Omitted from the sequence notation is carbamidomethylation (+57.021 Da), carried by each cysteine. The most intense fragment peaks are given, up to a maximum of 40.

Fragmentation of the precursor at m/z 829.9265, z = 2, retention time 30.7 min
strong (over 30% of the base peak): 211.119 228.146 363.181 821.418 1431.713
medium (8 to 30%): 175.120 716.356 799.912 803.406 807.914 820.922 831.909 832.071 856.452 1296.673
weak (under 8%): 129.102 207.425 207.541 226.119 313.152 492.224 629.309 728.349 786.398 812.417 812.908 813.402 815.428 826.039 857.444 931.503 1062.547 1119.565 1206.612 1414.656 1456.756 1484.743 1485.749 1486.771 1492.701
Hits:
* ARPQSGMKPLTEGMR (firm)
Calculated monoisotopic mass: 1657.8392 Da | Explained intensity: 78% | Protein: Diphthine methyltransferase (DPH7, Q9BTV6) | Location: 390-404 | Measured neutral mass: 1657.838 Da | Residues whose order the peaks leave open: A1-R2, P3-Q4, P9-T11, G13-M14
What each peak is: 821.418 -> prec-NH3++; 211.119 -> b2-NH3; 1431.713 -> y13; 363.181 -> y3; 228.146 -> b2; 716.356 -> y13++; 175.120 -> y1; 1296.673 -> b12; 803.406 -> y7; 820.922 -> prec-H2O++; 856.452 -> b8; 1119.565 -> y10; 1206.612 -> y11; 226.119 -> PQ internal; 728.349 -> b7; 1484.743 -> b14; 492.224 -> y4; 931.503 -> y8; 1062.547 -> y9; 629.309 -> PQSGMK internal; 313.152 -> PQS internal

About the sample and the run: The origin of the sample is Homo sapiens. Fragmentation by HCD.